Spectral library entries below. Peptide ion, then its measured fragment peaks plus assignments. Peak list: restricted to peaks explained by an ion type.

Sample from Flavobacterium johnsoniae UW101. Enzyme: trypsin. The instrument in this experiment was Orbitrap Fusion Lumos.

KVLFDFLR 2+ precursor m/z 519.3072
<peaks>
[101.106:4] (a1)
[120.080:3] (immonium F)
[158.091:1] (y1-NH3)
[175.118:11] (y1)
[185.164:3] (internal VL-CO)
[200.175:3] (a2)
[210.159:4] (b2-H2O)
[211.143:5] (b2-NH3)
[213.158:2] (internal VL)
[228.170:5] (b2)
[233.164:4] (internal LF-CO)
[261.158:2] (internal LF)
[263.101:2] (internal FD)
[271.175:3] (y2-NH3)
[288.202:1] (y2)
[313.258:2] (a3)
[323.243:3] (b3-H2O)
[324.226:1] (b3-NH3)
[341.253:3] (b3)
[376.185:5] (internal LFD)
[410.169:2] (internal FDF)
[418.243:2] (y3-NH3)
[435.269:26] (y3)
[510.796:2] (prec-NH3²⁺)
[523.253:2] (internal LFDF)
[533.269:2] (y4-NH3)
[550.295:10] (y4)
[680.336:2] (y5-NH3)
[697.363:32] (y5)
[793.421:2] (y6-NH3)
[810.446:100] (y6)
[909.513:44] (y7)
</peaks>
Chance of being right: 99%

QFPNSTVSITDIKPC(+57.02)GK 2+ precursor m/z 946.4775
<peaks>
[184.107:8] (internal PN-CO)
[201.122:10] (internal TV)
[204.133:8] (y2)
[212.102:33] (internal PN)
[248.138:24] (a2)
[258.089:18] (internal PC(+57.02))
[258.122:14] (b2-H2O)
[276.134:8] (b2)
[281.123:9] (internal PNS-H2O)
[299.134:11] (internal PNS)
[364.162:26] (y3)
[400.180:8] (internal PNST)
[417.197:11] (internal SITD)
[461.216:100] (y4)
[589.311:23] (y5)
[702.393:17] (y6)
[918.460:11] (y8)
[1118.582:27] (y10)
[1217.650:10] (y11)
</peaks>
Chance of being right: 99%

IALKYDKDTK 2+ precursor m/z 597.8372
<peaks>
[129.101:100] (y1-H2O)
[130.085:14] (y1-NH3)
[136.075:25] (immonium Y)
[147.112:27] (y1)
[157.133:21] (a2)
[185.127:40] (b2)
[230.149:13] (y2-H2O)
[242.185:10] (internal LK)
[248.159:63] (y2)
[363.186:8] (y3)
[407.191:4] (internal KYD)
[408.232:6] (b7-NH3²⁺)
[440.231:14] (y7-H2O²⁺)
[449.235:13] (y7²⁺)
[465.255:6] (b8-H2O²⁺)
[473.267:6] (y4-H2O)
[491.281:13] (y4)
[505.775:11] (y8²⁺)
[520.274:5] (internal LKYD)
[522.216:9] (internal YDKD)
[535.286:7] (internal KYDK)
[541.295:22] (y9²⁺)
[588.834:6] (prec-H2O²⁺)
[606.307:15] (y5)
[704.401:4] (b6)
[751.360:9] (y6-H2O)
[769.369:60] (y6)
[815.462:5] (b7-NH3)
[879.455:10] (y7-H2O)
[897.462:40] (y7)
[929.503:19] (b8-H2O)
[947.513:17] (b8)
[1010.544:23] (y8)
[1081.584:6] (y9)
[1082.587:7] (y9 M+1)
</peaks>
Chance of being right: 99%

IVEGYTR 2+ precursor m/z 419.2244
<peaks>
[102.054:1] (immonium E)
[112.086:2] (immonium R-NH3)
[136.075:11] (immonium Y)
[158.092:5] (y1-NH3)
[175.118:15] (y1)
[185.164:64] (a2)
[187.070:1] (internal EG)
[193.096:4] (internal GY-CO)
[201.122:4] (internal VE-CO)
[213.159:14] (b2)
[221.091:1] (internal GY)
[229.117:4] (internal VE)
[259.139:13] (y2-NH3)
[265.117:1] (internal YT)
[276.165:3] (y2)
[286.139:2] (internal VEG)
[304.128:3] (internal GYT-H2O)
[322.137:2] (internal GYT)
[332.123:3] (internal EGY-H2O)
[350.133:2] (internal EGY)
[422.202:3] (y3-NH3)
[439.229:2] (y3)
[451.180:1] (internal EGYT)
[478.242:1] (y4-H2O)
[479.221:3] (y4-NH3)
[496.248:39] (y4)
[607.280:13] (y5-H2O)
[608.269:6] (y5-NH3)
[625.290:100] (y5)
[724.357:37] (y6)
</peaks>
Chance of being right: 99%

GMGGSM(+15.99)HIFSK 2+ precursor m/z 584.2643
<peaks>
[110.071:5] (immonium H)
[120.080:3] (immonium F)
[129.101:27] (y1-H2O)
[130.085:15] (y1-NH3)
[147.112:32] (y1)
[161.073:89] (a2)
[189.068:34] (b2)
[202.081:3] (internal GGS)
[216.133:14] (y2-H2O)
[223.154:3] (internal HI-CO)
[234.144:60] (y2)
[235.107:4] (internal FS)
[246.090:10] (b3)
[251.149:6] (internal HI)
[357.699:3] (y6-CH4SO²⁺)
[363.202:4] (y3-H2O)
[372.132:3] (b5-H2O)
[381.212:66] (y3)
[389.698:4] (y6²⁺)
[398.184:3] (internal M(+15.99)HI)
[398.216:3] (internal HIF)
[401.215:4] (y7-CH4SO²⁺)
[429.725:8] (y8-CH4SO²⁺)
[433.214:7] (y7²⁺)
[452.719:3] (y8-H2O²⁺)
[458.236:36] (y9-CH4SO²⁺)
[461.724:16] (y8²⁺)
[481.230:7] (y9-H2O²⁺)
[485.215:3] (internal SM(+15.99)HI)
[490.235:54] (y9²⁺)
[494.295:27] (y4)
[523.756:7] (y10-CH4SO²⁺)
[552.267:14] (prec-CH4SO²⁺)
[555.755:14] (y10²⁺)
[610.237:9] (b7-CH4SO)
[613.342:3] (y5-H2O)
[631.353:31] (y5)
[646.240:7] (a7)
[674.235:12] (b7)
[714.390:11] (y6-CH4SO)
[723.321:14] (b8-CH4SO)
[759.324:13] (a8)
[778.388:9] (y6)
[787.320:12] (b8)
[801.421:11] (y7-CH4SO)
[858.442:16] (y8-CH4SO)
[865.419:10] (y7)
[870.389:10] (b9-CH4SO)
[906.392:3] (a9)
[915.463:100] (y9-CH4SO)
[922.440:13] (y8)
[934.385:9] (b9)
[957.420:4] (b10-CH4SO)
[961.451:10] (y9-H2O)
[979.461:86] (y9)
[1021.418:3] (b10)
</peaks>
Chance of being right: 99%